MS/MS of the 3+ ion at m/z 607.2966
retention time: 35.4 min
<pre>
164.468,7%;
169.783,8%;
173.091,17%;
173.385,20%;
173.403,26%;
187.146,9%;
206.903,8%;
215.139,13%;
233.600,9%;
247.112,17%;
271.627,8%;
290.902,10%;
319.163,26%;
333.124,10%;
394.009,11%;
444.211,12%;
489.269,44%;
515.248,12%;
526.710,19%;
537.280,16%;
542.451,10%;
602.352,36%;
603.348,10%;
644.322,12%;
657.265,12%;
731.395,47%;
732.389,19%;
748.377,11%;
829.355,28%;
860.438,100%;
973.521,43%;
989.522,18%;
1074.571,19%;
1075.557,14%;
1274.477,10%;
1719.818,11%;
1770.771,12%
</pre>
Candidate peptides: {"ATEAAAC[Carbamidomethyl]ATLEEIGLGDK": 0.99}
PTMs: carbamidomethylation on C7
Monoisotopic mass: 1818.8669 Da
Precursor mass error: +0.6 ppm
Intensity explained: 61%
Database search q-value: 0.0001
From protein: Transketolase (tkt3, A0A0D8FUT9)
Location: 664-681
Observed mass: 1818.868 Da
Residues the ladder does not order: A1-T2, E3-A5, C7-A8, G14-L15, G16-K18
Peak labels:
<pre>
164.468,7% "n/a";
169.783,8% "n/a";
173.091,17% "b2";
173.385,20% "n/a";
173.403,26% "n/a";
187.146,9% "int(TL-CO)";
206.903,8% "n/a";
215.139,13% "int(TL)";
233.600,9% "n/a";
247.112,17% "n/a";
271.627,8% "n/a";
290.902,10% "n/a";
319.163,26% "y3";
333.124,10% "int(C[Carbamidomethyl]AT)";
394.009,11% "n/a";
444.211,12% "b5";
489.269,44% "y5";
515.248,12% "b6";
526.710,19% "n/a";
537.280,16% "n/a";
542.451,10% "n/a";
602.352,36% "y6";
603.348,10% "n/a";
644.322,12% "y12-H2O²⁺";
657.265,12% "b7-H2O";
731.395,47% "y7";
732.389,19% "n/a";
748.377,11% "n/a";
829.355,28% "b9-H2O";
860.438,100% "y8";
973.521,43% "y9";
989.522,18% "n/a";
1074.571,19% "y10";
1075.557,14% "n/a";
1274.477,10% "n/a";
1719.818,11% "n/a";
1770.771,12% "n/a"
</pre>

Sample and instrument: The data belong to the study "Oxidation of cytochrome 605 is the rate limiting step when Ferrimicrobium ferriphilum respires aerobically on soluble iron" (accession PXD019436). Species sampled: Ferrimicrobium acidiphilum DSM 19497. The digestion used trypsin. For these measurements the instrument was Orbitrap Fusion and fragmentation was done by HCD.